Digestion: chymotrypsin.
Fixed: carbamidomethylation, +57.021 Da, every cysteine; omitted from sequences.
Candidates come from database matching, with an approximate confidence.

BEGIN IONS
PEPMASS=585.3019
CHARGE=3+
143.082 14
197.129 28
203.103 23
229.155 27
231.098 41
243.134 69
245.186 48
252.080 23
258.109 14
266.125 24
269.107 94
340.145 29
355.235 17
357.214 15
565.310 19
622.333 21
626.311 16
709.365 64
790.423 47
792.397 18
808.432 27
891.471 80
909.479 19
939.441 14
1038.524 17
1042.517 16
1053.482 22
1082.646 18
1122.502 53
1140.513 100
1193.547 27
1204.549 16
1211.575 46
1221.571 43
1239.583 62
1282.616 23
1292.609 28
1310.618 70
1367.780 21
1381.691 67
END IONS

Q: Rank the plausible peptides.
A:
#1 MHAGKTPSENSVAAQLL, firm, 99%

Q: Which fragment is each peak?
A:
- b11, 1140.51
- b2, 269.11
- b13, 1310.62
- b12, 1239.58
- b11-H2O, 1122.50
- y2, 245.19
- b12-H2O, 1221.57
- b3, 340.15
- b13-H2O, 1292.61
- int HAG, 266.13
- a13, 1282.62
- b10, 1053.48
- y3-H2O, 355.24
- b6, 626.31
- int AA, 143.08
- b9, 939.44